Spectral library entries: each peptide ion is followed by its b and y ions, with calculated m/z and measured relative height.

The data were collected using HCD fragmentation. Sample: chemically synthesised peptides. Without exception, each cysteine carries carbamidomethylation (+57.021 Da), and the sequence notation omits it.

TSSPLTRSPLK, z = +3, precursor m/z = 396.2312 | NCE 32
147.11 420 y1
189.09 193 b2
260.20 30 y2
351.22 46 y6++
357.25 60 y3
407.76 108 y7++
415.72 4 b8++
444.28 50 y4
456.29 999 y8++
499.80 306 y9++
543.32 103 y10++
600.38 68 y5
701.43 407 y6
814.51 339 y7
830.44 5 b8
911.57 202 y8

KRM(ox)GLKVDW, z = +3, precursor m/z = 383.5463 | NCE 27
205.10 735 y1
285.20 35 b2
301.68 31 b5++
320.12 286 y2
365.72 305 b6++
415.26 324 b7++
472.77 999 b8++
510.77 288 y8++
547.29 142 y4
602.34 180 b5
717.39 80 y6
730.44 59 b6

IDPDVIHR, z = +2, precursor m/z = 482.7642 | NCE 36
175.12 577 y1
229.12 167 b2
262.67 18 y4++
312.18 190 y2
320.18 15 y5++
368.71 416 y6++
425.26 507 y3
524.33 880 y4
639.36 999 y5
736.41 824 y6
851.44 55 y7

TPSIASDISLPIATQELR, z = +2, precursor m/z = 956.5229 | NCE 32
175.12 106 y1
199.11 262 b2
286.14 224 b3
288.20 129 y2
399.22 108 b4
470.26 143 b5
646.35 51 y5
672.32 199 b7
717.39 119 y6
785.40 78 b8
927.53 999 y8
985.52 61 b10
1040.61 192 y9
1127.64 684 y10
1240.73 319 y11
1355.75 233 y12
1442.78 508 y13
1513.82 479 y14
1626.91 77 y15
1713.94 59 y16